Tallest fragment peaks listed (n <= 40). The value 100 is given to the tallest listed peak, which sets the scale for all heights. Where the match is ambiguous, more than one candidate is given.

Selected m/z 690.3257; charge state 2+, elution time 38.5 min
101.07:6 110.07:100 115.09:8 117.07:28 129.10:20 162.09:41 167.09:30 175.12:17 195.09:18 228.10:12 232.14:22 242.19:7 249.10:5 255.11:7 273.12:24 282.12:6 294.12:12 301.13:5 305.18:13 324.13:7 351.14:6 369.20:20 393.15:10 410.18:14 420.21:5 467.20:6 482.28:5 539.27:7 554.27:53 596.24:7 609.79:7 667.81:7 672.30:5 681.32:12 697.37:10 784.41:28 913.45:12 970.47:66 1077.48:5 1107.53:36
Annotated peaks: y1 +R at 175.12 | y2 +G at 232.14 | y3 +H at 369.20 | y4 +I at 482.28 | y7 +GSA at 697.37 | y8 +S at 784.41 | y9 +E at 913.45 | y10 +G at 970.47 | y11 +H at 1107.53 | y11²⁺ at 554.27 | b2 +[Carbamidomethyl]-SQ at 273.12 | b3 +H at 410.18 | b4 +G at 467.20 | b5 +E at 596.24 | y12-NH3²⁺ at 609.79 | b2-H2O at 255.11 | b3-NH3 at 393.15 | a1 at 117.07 | precursor-H2O²⁺ at 681.32 | int(HG-CO) at 167.09 | int(HG) at 195.09 | int(HGE) at 324.13 | Imm-Q at 101.07 | Imm-H at 110.07
What it could be:
#1 [Carbamidomethyl]-SQHGESGSAIHGR, probability 0.70
#2 something else, probability 0.30

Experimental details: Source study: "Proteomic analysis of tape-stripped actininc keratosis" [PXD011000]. This one is from Homo sapiens. Conditions of this sample: material: skin stratum corneum (tape strip); clinical group: actinic keratosis lesion. Protein digestion was performed with trypsin. The mass spectrometer used was Q Exactive, with HCD as the fragmentation method.